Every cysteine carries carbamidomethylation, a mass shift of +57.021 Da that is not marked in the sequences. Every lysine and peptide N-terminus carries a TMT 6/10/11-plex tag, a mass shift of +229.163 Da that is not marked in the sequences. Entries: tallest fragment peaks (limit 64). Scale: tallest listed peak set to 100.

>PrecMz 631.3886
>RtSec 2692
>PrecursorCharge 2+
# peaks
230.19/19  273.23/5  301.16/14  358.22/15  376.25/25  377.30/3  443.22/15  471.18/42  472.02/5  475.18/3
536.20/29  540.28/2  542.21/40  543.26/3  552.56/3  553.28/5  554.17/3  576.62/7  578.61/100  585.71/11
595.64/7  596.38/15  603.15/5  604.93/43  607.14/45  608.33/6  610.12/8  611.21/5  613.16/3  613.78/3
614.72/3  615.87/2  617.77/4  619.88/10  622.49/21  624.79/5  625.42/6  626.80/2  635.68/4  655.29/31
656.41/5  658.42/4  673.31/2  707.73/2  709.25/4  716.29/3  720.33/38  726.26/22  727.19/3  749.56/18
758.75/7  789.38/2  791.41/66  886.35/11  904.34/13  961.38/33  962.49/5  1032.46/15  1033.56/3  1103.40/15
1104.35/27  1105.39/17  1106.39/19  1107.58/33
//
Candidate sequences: {"AGIALACK": "firm"}
Formula: C50[13C]8H102N12[15N]2O14S | Matched intensity: 52% | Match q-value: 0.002 | Organism: Mus musculus | Precursor neutral mass: 1260.763 Da | Cleavage: one end was not made by the enzyme
Fragment assignments: 376.25 (y1); 536.20 (y2); 607.14 (y3); 720.33 (y4); 791.41 (y5); 904.34 (y6); 961.38 (y7); 301.16 (b1); 471.18 (b3); 542.21 (b4); 655.29 (b5); 726.26 (b6); 886.35 (b7); 273.23 (a1); 443.22 (a3); 358.22 (b2 or y1-H2O); 622.49 (p-H2O²⁺); 377.30 (y1 M+1); 472.02 (b3 M+1); 543.26 (b4 M+1); 608.33 (y3 M+1); 656.41 (b5 M+1); 727.19 (b6 M+1); 962.49 (y7 M+1)

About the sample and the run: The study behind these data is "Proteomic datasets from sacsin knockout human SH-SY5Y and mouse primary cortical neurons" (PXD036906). The sample derives from Mus musculus. The digesting enzyme was trypsin. Fragmentation: CID. The fragment scans are low resolution (about ±0.5 m/z).